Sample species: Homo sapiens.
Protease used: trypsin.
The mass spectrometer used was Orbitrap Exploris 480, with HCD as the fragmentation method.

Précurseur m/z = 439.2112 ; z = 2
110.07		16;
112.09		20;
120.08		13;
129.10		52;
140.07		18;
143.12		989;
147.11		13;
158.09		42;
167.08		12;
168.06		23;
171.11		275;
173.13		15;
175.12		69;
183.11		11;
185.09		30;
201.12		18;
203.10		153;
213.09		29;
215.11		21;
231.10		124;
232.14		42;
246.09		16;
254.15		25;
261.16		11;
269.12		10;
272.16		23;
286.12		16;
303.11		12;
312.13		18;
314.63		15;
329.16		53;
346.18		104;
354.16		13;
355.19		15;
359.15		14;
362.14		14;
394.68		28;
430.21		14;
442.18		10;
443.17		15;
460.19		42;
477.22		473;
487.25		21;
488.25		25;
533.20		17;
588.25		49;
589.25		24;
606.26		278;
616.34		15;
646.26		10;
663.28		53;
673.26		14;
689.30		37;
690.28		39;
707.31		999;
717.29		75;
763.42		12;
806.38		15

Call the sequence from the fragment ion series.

The neutral mass calculated from the precursor m/z 439.2112 and charge 2+ is 876.408 Da.

y series, reading in from the C-terminus, initial value water plus a proton (19.018):
y1 175.12: +156.10 = R
y2 232.14: +57.02 = G
y3 346.18: +114.04 = N
y4 477.22: +131.04 = M
y5 606.26: +129.04 = E
y6 707.31: +101.05 = T
y7 806.38: +99.07 = V
Gap between the last y ion and the whole peptide (MH+): 71.04 = A

b-ion ladder, read starting at the N-terminus, from a single proton (1.007):
b2 171.11: +170.10 = maybe A + V, or G + L/I; order not shown
b3 272.16: +101.05 = T

This spectrum was matched to AVTEMNGR, which has a computed mass of 876.412 Da.

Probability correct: 0.99
Fragment annotation: y1 175.12, y2 232.14, y3 346.18, y4 477.22, y5 606.26, y6 707.31, y6^2 354.16, y7 806.38, b2 171.11, b3 272.16, y1-NH3 158.09, y2-NH3 215.11, y3-NH3 329.16, y4-NH3 460.19, y5-H2O 588.25, y6-H2O 689.30, y6-NH3 690.28, y7-H2O^2 394.68, b3-H2O 254.15, a2 143.12, precursor-H2O^2 430.21, int(VT-CO) 173.13, int(VT-H2O) 183.11, int(VT) 201.12, int(TE-CO) 203.10, int(TE-H2O) 213.09, int(TE) 231.10, int(MN) 246.09, int(MNG) 303.11, imm. R-NH3 112.09